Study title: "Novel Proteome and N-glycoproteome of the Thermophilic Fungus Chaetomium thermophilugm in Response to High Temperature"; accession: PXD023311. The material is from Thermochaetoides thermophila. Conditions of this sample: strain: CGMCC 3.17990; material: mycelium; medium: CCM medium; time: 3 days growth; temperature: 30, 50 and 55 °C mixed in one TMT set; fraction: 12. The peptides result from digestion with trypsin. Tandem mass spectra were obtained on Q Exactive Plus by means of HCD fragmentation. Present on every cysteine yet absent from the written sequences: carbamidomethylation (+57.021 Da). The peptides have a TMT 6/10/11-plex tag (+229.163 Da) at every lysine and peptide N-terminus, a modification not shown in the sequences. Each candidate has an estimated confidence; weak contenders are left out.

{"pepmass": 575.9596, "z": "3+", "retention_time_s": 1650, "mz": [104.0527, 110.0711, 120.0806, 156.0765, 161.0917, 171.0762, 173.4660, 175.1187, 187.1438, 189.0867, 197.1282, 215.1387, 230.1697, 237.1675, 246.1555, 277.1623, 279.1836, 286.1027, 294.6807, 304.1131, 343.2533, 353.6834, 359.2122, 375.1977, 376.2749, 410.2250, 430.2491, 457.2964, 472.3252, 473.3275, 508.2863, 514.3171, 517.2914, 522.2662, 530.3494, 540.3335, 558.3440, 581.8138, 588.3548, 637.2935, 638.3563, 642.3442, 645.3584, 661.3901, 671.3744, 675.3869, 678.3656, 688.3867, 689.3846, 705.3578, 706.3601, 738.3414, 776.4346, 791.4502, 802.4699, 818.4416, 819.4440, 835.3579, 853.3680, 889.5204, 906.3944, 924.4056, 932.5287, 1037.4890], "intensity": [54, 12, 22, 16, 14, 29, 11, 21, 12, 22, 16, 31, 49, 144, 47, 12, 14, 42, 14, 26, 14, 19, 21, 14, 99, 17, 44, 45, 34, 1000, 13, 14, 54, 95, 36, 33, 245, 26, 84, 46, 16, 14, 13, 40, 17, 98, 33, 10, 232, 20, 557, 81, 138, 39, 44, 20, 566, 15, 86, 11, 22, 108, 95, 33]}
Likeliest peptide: LNTMIADTDFEAR (99%)
Mods: only the fixed ones
Chemical formula: C71[13C]4H121N18[15N]O25S
Precursor mass error: -2.1 ppm
Cleavages seen: 12 of 12
Species: Chaetomium thermophilum
Order not shown by the fragments: none
Peak annotations:
mz,ion
558.34,b3
689.38,b4
924.41,y8
522.27,y4
853.37,y7
738.34,y6
104.05,imm(M)
230.17,cleaved tag
246.16,y2
637.29,y5
457.30,b2
802.47,b5
661.39,a4
530.35,a3
1037.49,y9
540.33,b3-H2O
906.39,y8-H2O
120.08,imm(F)
175.12,y1
671.37,b4-H2O
835.36,y7-H2O
375.20,y3
343.25,b1